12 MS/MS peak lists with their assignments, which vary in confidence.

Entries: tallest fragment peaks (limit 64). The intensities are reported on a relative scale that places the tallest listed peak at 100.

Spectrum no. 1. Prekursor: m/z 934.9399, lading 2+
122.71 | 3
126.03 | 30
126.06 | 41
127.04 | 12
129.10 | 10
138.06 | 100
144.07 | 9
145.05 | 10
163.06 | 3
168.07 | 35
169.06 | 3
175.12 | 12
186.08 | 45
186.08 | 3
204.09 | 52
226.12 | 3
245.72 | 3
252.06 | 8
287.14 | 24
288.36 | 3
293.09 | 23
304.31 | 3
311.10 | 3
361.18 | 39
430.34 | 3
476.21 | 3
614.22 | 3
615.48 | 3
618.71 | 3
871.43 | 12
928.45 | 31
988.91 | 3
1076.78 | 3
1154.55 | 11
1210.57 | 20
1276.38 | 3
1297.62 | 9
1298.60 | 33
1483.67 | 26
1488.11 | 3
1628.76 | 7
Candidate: TGQVGQ(deam)SGPQGPQGLDGER
Assignment confidence: weak, 45%
Other contenders: TGQVGQSGPQ(deam)GPQGLDGER (weak, 45%)
Observed mass: 1867.865 Da
Annotation for the first candidate: 175.12 is y1+; 287.14 is b3+; 361.18 is y3+; 476.21 is y4+; 871.43 is y8+; 928.45 is y9+; 1210.57 is y12+; 1297.62 is y13+; 1483.67 is y15+

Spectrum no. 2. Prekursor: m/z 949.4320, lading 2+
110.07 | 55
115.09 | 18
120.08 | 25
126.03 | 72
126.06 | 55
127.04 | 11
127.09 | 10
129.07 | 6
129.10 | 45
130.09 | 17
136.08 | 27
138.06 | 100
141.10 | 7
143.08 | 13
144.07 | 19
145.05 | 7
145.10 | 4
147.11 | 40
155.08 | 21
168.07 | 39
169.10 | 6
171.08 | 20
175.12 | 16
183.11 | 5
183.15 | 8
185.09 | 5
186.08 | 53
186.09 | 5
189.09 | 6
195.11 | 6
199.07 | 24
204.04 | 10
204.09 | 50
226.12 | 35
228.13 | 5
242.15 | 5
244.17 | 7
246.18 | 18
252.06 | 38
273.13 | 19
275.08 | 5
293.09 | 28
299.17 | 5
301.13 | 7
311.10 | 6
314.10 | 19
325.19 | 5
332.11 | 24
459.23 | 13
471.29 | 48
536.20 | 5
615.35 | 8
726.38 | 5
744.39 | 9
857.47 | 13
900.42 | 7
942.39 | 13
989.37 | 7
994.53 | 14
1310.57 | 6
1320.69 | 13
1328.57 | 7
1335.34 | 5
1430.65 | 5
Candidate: DTDFGSS(ph)LHLEGSPQVK with an M+1 precursor
Assignment confidence: moderate, 65%
Other contenders: DTDFGS(ph)SLHLEGSPQVK with an M+1 precursor (very weak, 25%)
Observed mass: 1896.849 Da (M+1 peak)
Annotation for the first candidate: 110.07 is imm(H); 120.08 is imm(F); 129.10 is y1-H2O+; 130.09 is y1-NH3+; 147.11 is y1+; 189.09 is a2+; 199.07 is b2-H2O+; 246.18 is y2+; 314.10 is b3-H2O+; 325.19 is int PQV; 332.11 is b3+; 471.29 is y4+; 536.20 is b5+; 615.35 is y6+; 726.38 is y7-H2O+; 744.39 is y7+; 857.47 is y8+; 942.39 is b9-H3PO4+; 994.53 is y9+; 1320.69 is y13-H3PO4+; 1328.57 is b13-H3PO4+

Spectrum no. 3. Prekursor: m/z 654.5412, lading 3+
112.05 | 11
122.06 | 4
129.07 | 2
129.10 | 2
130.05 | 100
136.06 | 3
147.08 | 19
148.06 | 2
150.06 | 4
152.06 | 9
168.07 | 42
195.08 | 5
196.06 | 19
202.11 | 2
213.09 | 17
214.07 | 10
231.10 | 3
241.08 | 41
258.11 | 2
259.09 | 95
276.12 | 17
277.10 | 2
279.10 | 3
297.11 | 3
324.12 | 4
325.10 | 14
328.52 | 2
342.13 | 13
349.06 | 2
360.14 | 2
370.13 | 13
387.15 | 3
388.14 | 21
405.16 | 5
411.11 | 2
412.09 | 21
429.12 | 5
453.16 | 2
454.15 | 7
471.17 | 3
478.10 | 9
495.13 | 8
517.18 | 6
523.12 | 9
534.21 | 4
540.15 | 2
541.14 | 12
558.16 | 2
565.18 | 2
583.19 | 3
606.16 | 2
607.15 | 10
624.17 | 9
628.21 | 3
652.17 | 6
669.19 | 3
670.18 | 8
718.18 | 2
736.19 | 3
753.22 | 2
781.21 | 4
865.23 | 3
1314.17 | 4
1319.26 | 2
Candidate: EEEEDDDDNSDEGAPT(ph)D
Assignment confidence: moderate, 75%
Other contenders: EEEEDDDDNS(ph)DEGAPTD (very weak, 5%)
Observed mass: 1960.602 Da
Annotation for the first candidate: 231.10 is a2+; 241.08 is b2-H2O+; 258.11 is int EGA; 259.09 is b2+; 360.14 is a3+; 370.13 is b3-H2O+; 388.14 is b3+; 517.18 is b4+

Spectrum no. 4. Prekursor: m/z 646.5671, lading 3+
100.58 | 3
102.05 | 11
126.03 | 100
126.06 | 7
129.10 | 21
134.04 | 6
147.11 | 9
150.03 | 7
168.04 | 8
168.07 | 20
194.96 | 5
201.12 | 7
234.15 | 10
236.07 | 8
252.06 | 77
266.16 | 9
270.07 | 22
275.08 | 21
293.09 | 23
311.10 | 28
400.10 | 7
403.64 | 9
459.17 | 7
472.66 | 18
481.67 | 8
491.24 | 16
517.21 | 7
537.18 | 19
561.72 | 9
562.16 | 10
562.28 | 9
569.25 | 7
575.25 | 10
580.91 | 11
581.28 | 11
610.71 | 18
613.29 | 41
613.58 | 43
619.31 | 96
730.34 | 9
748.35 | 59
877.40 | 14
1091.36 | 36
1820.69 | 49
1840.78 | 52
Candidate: KHS(ph)DEES(ph)SEEGAEQSK with an M+1 precursor
Assignment confidence: weak, 60%
Other contenders: KHS(ph)DEESS(ph)EEGAEQSK with an M+1 precursor (very weak, 25%); KHSDEES(ph)S(ph)EEGAEQSK with an M+1 precursor (very weak, 10%)
Observed mass: 1936.679 Da (M+1 peak)
Annotation for the first candidate: 102.05 is imm(E); 129.10 is y1-H2O+; 147.11 is y1+; 234.15 is y2+; 266.16 is b2+; 403.64 is b6++; 481.67 is b8-H3PO4++; 491.24 is y4+; 562.28 is y5+; 610.71 is b10-H3PO4++; 613.58 is parent-H3PO4+++; 619.31 is y6+; 730.34 is y7-H2O+; 748.35 is y7+; 877.40 is y8+; 1091.36 is b9-H3PO4+

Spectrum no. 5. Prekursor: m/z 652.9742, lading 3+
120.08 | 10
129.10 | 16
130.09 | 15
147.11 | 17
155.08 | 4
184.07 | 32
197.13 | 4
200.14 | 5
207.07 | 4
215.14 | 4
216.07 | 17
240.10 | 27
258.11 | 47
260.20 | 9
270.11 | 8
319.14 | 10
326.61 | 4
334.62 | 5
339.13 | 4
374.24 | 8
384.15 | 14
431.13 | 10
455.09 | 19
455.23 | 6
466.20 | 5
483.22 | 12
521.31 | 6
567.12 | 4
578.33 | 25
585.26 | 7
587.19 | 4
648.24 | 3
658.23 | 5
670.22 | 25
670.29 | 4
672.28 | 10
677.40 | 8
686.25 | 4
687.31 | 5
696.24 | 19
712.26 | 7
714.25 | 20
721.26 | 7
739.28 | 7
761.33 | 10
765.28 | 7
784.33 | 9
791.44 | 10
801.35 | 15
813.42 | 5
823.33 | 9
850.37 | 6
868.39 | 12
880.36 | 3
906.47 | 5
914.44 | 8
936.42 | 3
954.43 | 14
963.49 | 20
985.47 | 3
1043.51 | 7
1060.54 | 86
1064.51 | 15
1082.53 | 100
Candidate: QAGGIPERPGT(ph)VT(ph)IGNTK with an M+1 precursor
Assignment confidence: very weak, 20%
Other contenders: QAGGIPERPGTVT(ph)IGNT(ph)K with an M+1 precursor (very weak, 15%)
Observed mass: 1955.901 Da (M+1 peak)
Annotation for the first candidate: 129.10 is y1-H2O+; 130.09 is y1-NH3+; 147.11 is y1+; 240.10 is b3-NH3+; 791.44 is b8-H2O+; 850.37 is y15++; 906.47 is b9+; 914.44 is y17++; 963.49 is b10+

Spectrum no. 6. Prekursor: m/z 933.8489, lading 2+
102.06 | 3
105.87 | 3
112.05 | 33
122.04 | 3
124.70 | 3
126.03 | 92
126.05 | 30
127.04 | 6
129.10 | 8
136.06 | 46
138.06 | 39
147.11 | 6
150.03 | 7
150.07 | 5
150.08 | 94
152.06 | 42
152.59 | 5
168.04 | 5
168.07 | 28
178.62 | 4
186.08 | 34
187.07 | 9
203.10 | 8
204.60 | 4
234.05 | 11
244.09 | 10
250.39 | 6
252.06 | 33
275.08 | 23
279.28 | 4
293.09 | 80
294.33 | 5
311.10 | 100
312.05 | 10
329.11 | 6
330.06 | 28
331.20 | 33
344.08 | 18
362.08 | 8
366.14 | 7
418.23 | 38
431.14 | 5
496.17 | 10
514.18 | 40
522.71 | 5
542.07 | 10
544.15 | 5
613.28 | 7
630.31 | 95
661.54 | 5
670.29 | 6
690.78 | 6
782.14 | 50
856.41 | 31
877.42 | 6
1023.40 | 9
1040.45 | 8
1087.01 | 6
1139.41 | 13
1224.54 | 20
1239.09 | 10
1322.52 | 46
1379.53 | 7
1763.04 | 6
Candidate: EDGEGGPSDS(ph)PEPDSPSK
Assignment confidence: strong, 95%
Observed mass: 1865.683 Da
Annotation: 102.06 is a1+; 129.10 is y1-H2O+; 147.11 is y1+; 244.09 is int GEG; 331.20 is y3+; 418.23 is y4+; 431.14 is b4+; 613.28 is y6-NH3+; 630.31 is y6+; 856.41 is y8+; 1023.40 is y9+; 1040.45 is y10-H3PO4+; 1139.41 is b12-H3PO4+; 1224.54 is y12-H3PO4+; 1322.52 is y12+; 1379.53 is y13+

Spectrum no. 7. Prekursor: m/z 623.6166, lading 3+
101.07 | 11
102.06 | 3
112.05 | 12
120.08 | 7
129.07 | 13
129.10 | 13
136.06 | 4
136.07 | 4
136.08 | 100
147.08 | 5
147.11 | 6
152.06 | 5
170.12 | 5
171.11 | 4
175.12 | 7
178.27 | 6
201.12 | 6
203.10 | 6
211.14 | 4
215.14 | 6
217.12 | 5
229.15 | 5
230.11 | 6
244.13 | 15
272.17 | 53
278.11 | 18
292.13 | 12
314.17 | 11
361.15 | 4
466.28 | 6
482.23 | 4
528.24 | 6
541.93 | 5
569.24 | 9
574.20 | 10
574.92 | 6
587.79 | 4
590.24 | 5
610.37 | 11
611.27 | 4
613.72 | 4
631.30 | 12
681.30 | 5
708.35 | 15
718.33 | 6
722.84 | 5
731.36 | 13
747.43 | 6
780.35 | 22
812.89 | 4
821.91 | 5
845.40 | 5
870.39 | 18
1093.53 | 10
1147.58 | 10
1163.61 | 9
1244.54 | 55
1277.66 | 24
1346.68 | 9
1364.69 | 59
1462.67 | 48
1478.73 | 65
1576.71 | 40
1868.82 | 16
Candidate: GAYNSNSSELHGVLS(ph)PR with an M+1 precursor
Assignment confidence: very strong, 99%
Observed mass: 1867.828 Da (M+1 peak)
Annotation: 101.07 is a2+; 102.06 is imm(E); 129.07 is b2+; 136.08 is imm(Y); 175.12 is y1+; 272.17 is y2+; 278.11 is int YN; 292.13 is b3+; 587.79 is y10++; 610.37 is y6-H3PO4+; 631.30 is y11++; 708.35 is y6+; 747.43 is y7-H3PO4+; 780.35 is y14-NH3++; 845.40 is y7+; 870.39 is y15++; 1163.61 is y11-H3PO4+; 1277.66 is y12-H3PO4+; 1364.69 is y13-H3PO4+; 1462.67 is y13+; 1478.73 is y14-H3PO4+; 1576.71 is y14+

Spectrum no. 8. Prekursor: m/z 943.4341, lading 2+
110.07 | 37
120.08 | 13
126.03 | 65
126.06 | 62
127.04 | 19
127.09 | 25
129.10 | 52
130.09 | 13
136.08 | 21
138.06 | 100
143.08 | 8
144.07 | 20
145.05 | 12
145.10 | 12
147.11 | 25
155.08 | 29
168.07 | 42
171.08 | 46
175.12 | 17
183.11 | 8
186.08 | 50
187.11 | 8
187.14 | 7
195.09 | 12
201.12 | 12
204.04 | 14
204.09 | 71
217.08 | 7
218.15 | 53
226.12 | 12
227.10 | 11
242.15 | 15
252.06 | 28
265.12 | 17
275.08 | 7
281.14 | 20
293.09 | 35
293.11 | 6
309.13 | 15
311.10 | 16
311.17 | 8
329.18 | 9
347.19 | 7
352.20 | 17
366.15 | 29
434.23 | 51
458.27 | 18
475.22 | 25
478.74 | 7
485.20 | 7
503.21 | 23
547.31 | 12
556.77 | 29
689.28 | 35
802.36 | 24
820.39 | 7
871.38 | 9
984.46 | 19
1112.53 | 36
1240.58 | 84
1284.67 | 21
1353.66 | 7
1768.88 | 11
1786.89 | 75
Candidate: GGGHGHGEIS(ph)LQQISEAK with an M+1 precursor
Assignment confidence: very strong, 99%
Observed mass: 1884.854 Da (M+1 peak)
Annotation: 110.07 is imm(H); 129.10 is y1-H2O+; 130.09 is y1-NH3+; 147.11 is y1+; 201.12 is y2-NH3+; 218.15 is y2+; 281.14 is a4+; 309.13 is b4+; 329.18 is y3-H2O+; 347.19 is y3+; 366.15 is b5+; 434.23 is y4+; 475.22 is a6+; 485.20 is b6-H2O+; 503.21 is b6+; 547.31 is y5+; 556.77 is b12-H3PO4++; 689.28 is b8+; 802.36 is b9+; 871.38 is b10-H3PO4+; 984.46 is b11-H3PO4+; 1112.53 is b12-H3PO4+; 1240.58 is b13-H3PO4+; 1284.67 is y12-H3PO4+; 1353.66 is b14-H3PO4+

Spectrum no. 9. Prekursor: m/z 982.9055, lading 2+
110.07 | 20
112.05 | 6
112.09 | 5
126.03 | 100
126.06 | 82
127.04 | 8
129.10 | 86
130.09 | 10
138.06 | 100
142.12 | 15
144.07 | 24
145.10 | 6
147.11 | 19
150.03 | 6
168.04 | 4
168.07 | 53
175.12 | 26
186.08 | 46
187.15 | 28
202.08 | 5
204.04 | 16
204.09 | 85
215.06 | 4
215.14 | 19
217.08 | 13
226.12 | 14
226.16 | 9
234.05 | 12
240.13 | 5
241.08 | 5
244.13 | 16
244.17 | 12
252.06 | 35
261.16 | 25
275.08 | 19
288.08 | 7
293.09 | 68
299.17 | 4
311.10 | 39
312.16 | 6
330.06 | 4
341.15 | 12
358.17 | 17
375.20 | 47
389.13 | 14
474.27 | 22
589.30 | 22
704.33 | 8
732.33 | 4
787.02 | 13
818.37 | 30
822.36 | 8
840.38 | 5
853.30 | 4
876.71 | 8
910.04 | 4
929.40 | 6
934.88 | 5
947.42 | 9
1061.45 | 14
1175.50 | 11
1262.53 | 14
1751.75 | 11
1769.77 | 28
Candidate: ITDGDSNSNNENDDVNNK
Assignment confidence: very strong, 99%
Observed mass: 1963.796 Da
Annotation: 129.10 is y1-H2O+; 130.09 is y1-NH3+; 147.11 is y1+; 187.15 is a2+; 215.14 is b2+; 244.13 is y2-NH3+; 261.16 is y2+; 288.08 is int DGD; 312.16 is b3-H2O+; 358.17 is y3-NH3+; 375.20 is y3+; 389.13 is int TDGD; 474.27 is y4+; 589.30 is y5+; 704.33 is y6+; 818.37 is y7+; 929.40 is y8-H2O+; 947.42 is y8+; 1061.45 is y9+; 1175.50 is y10+; 1262.53 is y11+

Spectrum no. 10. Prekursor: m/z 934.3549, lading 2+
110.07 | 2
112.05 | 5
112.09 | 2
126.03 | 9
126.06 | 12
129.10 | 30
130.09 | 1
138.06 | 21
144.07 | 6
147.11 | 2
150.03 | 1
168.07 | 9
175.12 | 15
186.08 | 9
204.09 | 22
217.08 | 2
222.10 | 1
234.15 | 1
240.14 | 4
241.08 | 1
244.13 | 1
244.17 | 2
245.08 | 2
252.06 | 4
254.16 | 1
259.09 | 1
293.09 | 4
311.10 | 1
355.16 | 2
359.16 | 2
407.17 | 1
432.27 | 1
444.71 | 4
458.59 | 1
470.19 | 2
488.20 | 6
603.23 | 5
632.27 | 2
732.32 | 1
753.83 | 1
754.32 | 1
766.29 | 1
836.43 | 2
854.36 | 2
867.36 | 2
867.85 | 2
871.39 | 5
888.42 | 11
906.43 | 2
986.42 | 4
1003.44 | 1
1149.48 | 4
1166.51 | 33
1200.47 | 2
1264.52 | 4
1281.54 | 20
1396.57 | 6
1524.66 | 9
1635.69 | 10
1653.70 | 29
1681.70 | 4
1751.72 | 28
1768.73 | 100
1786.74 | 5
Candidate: DEKDDYDS(ph)EEETRR with an M+1 precursor
Assignment confidence: strong, 85%
Other contenders: DEKDDYDSEEET(ph)RR with an M+1 precursor (very weak, 10%)
Observed mass: 1866.695 Da (M+1 peak)
Annotation for the first candidate: 112.09 is imm(R-NH3); 175.12 is y1+; 217.08 is a2+; 245.08 is b2+; 355.16 is b3-H2O+; 359.16 is int KDD; 432.27 is y3+; 444.71 is y7-H3PO4++; 470.19 is b4-H2O+; 488.20 is b4+; 603.23 is b5+; 766.29 is b6+; 888.42 is y7-H3PO4+; 1003.44 is y8-H3PO4+; 1166.51 is y9-H3PO4+; 1281.54 is y10-H3PO4+; 1396.57 is y11-H3PO4+; 1524.66 is y12-H3PO4+; 1653.70 is y13-H3PO4+

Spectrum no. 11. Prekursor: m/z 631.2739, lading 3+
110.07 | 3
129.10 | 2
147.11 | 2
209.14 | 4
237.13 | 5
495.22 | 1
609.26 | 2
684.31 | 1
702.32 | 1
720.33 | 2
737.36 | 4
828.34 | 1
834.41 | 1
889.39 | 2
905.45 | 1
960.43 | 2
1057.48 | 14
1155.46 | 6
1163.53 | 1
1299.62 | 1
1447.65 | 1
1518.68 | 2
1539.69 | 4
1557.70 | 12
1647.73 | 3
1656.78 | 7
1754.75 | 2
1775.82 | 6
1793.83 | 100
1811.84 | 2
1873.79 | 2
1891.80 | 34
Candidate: HVEENKPAEES(ph)QSAEK
Assignment confidence: weak, 50%
Other contenders: HVEENKPAEESQS(ph)AEK (weak, 50%)
Observed mass: 1890.800 Da
Annotation for the first candidate: 110.07 is imm(H); 129.10 is y1-H2O+; 147.11 is y1+; 209.14 is a2+; 237.13 is b2+; 495.22 is b4+; 609.26 is b5+; 720.33 is b6-NH3+; 737.36 is b6+; 828.34 is y14++; 834.41 is b7+; 889.39 is y8-H3PO4+; 905.45 is b8+; 960.43 is y9-H3PO4+; 1057.48 is y10-H3PO4+; 1155.46 is y10+; 1163.53 is b10+; 1299.62 is y12-H3PO4+; 1447.65 is b13-H3PO4+; 1518.68 is b14-H3PO4+; 1557.70 is y14-H3PO4+; 1647.73 is b15-H3PO4+; 1656.78 is y15-H3PO4+; 1754.75 is y15+; 1891.80 is parent+

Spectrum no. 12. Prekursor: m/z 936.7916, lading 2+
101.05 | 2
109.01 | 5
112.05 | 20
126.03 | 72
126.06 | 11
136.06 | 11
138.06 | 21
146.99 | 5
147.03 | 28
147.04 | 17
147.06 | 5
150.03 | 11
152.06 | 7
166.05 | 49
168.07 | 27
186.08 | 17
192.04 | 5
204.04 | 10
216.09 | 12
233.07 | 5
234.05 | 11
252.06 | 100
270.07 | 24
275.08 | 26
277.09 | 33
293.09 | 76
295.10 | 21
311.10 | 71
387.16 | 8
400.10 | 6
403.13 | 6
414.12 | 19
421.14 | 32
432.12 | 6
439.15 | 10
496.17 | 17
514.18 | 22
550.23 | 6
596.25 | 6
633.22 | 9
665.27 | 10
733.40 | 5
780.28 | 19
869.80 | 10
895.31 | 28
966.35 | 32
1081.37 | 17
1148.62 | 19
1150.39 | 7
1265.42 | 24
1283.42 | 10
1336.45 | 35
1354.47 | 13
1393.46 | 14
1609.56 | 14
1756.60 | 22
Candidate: RDDYDDDADS(ph)DAGSEM(ox)
Assignment confidence: strong, 95%
Observed mass: 1871.569 Da
Annotation: 166.05 is y1+; 277.09 is y2-H2O+; 295.10 is y2+; 387.16 is b3+; 421.14 is y4-H2O+; 439.15 is y4+; 550.23 is b4+; 633.22 is b11-H3PO4++; 780.28 is b6+; 895.31 is b7+; 966.35 is b8+; 1081.37 is b9+; 1150.39 is b10-H3PO4+; 1265.42 is b11-H3PO4+; 1336.45 is b12-H3PO4+; 1393.46 is b13-H3PO4+; 1609.56 is b15-H3PO4+

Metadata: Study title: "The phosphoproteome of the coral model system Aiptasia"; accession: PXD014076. The biological material was derived from Exaiptasia diaphana. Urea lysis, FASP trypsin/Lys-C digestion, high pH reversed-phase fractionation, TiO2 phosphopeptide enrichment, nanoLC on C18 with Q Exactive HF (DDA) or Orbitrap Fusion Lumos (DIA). Peptides were produced with trypsin as the protease. These are deconvoluted peaks, so an ion of higher charge, the precursor included, can appear at its 1+ m/z.